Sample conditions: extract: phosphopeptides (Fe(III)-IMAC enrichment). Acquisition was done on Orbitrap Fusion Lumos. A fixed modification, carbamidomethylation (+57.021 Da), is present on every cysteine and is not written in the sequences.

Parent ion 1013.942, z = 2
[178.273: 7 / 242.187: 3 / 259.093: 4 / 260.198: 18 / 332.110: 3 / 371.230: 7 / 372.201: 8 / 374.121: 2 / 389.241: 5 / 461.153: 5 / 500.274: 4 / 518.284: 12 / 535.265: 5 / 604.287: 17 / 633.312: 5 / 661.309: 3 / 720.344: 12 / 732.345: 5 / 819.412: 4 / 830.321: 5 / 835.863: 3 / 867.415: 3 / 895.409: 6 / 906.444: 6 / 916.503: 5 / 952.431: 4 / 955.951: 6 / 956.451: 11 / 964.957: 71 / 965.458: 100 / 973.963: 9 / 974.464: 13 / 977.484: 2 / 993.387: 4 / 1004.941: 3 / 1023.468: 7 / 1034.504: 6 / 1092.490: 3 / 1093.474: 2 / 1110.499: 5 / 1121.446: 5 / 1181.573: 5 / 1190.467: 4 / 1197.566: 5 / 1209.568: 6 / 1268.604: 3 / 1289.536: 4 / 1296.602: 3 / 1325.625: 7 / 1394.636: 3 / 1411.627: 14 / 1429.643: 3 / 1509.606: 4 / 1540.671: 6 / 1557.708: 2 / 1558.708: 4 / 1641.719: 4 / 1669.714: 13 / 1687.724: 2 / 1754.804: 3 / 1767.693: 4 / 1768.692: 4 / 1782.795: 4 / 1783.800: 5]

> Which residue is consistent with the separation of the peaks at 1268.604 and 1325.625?
The observed gap, 57.021, agrees with the residue mass of glycine (G), 57.021.

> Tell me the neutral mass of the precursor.
M = (m/z − 1.00728) × 2 = 2025.869 Da.

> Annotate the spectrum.
260.198 → y2+
389.241 → y3+
518.284 → y4+
633.312 → y5+
720.344 → y6+
819.412 → y7+
906.444 → y8+
977.484 → y9+
1034.504 → y10+
1197.566 → y11+
1268.604 → y12+
1325.625 → y13+
372.201 → b3+
535.265 → b4+
830.321 → b7+
993.387 → b8+
1121.446 → b10+
1509.606 → b14+
1767.693 → b16+
242.187 → y2-H2O+
371.230 → y3-H2O+
500.274 → y4-H2O+
1557.708 → y15-H3PO4+
604.287 → b5-H3PO4+
661.309 → b6-H3PO4+
732.345 → b7-H3PO4+
895.409 → b8-H3PO4+
952.431 → b9-H3PO4+
1023.468 → b10-H3PO4+
1110.499 → b11-H3PO4+
1190.467 → b11-H2O+
1209.568 → b12-H3PO4+
1289.536 → b12-H2O+
1296.602 → b13-H3PO4+
1411.627 → b14-H3PO4+
1540.671 → b15-H3PO4+
1669.714 → b16-H3PO4+
1782.795 → b17-H3PO4+
964.957 → precursor-H3PO4++
1004.941 → precursor-H2O++
259.093 → int. EE
332.110 → int. SDE
374.121 → int. DEE
461.153 → int. SDEE
965.458 → precursor-H3PO4++ M+1
1558.708 → y15-H3PO4+ M+1
1768.692 → b16+ M+1
1783.800 → b17-H3PO4+ M+1

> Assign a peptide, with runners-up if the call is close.
SQRYS(ph)GAYGASVSDEELK
Assignment confidence: 99%